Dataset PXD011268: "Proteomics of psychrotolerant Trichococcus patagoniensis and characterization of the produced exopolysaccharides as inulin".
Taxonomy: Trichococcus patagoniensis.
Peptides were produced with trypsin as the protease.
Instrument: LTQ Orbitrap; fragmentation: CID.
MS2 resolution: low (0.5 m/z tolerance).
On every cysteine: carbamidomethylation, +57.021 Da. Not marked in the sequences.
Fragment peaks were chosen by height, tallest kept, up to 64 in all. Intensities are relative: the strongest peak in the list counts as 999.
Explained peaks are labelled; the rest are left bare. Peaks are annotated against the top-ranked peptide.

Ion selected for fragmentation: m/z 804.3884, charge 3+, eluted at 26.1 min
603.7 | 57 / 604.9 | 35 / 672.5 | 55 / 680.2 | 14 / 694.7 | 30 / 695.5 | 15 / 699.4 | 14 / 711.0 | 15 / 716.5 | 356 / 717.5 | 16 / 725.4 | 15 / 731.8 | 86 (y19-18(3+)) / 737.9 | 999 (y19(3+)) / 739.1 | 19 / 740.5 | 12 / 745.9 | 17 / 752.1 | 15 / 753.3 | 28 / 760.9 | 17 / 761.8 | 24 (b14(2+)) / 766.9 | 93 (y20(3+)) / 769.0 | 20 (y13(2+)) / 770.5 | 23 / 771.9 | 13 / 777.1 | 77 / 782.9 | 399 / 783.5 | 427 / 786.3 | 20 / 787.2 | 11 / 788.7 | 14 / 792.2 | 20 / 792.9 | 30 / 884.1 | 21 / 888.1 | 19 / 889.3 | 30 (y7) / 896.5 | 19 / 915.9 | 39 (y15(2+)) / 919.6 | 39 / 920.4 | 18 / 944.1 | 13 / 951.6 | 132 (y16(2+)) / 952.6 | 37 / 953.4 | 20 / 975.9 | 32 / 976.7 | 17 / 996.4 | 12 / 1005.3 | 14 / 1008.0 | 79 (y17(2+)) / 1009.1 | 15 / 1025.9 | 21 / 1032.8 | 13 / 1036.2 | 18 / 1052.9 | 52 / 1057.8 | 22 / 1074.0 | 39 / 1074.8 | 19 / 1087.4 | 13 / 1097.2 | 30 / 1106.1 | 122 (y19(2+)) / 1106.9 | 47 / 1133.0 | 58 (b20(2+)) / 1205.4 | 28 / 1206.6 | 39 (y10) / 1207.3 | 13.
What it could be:
1. LSPVLAM[Oxidation]M[Oxidation]KSDSTEHGFQLCK (secure)
Share of listed intensity explained: 42%
Bonds covered: 9 of 20
Protein's organism: Trichococcus patagoniensis
Measured neutral mass: 2410.143 Da